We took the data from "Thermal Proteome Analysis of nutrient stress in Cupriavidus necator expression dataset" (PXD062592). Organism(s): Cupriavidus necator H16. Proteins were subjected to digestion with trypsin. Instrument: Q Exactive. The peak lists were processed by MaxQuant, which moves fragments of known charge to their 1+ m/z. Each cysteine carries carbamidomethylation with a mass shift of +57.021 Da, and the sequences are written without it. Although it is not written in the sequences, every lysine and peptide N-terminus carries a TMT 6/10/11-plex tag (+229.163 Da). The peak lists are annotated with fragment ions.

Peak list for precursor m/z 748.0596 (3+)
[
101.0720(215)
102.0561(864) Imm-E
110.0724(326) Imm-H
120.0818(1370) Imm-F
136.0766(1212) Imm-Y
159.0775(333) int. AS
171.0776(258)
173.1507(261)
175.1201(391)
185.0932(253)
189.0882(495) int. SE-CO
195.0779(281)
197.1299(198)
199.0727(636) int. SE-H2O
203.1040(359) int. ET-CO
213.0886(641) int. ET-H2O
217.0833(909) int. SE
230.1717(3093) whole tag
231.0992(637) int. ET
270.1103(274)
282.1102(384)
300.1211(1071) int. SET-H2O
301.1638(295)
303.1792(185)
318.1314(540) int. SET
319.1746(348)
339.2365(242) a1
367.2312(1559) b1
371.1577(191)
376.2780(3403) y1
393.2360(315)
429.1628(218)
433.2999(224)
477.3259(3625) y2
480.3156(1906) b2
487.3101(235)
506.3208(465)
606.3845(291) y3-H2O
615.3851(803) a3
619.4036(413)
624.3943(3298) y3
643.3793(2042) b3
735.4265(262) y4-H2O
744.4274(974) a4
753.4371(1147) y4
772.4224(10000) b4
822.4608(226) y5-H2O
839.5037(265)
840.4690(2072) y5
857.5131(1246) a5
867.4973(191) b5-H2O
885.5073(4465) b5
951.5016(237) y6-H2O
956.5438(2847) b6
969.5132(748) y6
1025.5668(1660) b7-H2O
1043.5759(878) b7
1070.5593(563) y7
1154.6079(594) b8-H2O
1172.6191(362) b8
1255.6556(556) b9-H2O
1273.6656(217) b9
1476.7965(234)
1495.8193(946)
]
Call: HLYEIASETQ(+0.98)SEFTK
Certainty: 0.99
Modifications: deamidation on Q10; Formula: C95[13C]8H158N20[15N]2O33; Share of listed intensity explained: 90%; Cleavages seen: 14 of 14; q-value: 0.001; Stretches of unproven order: none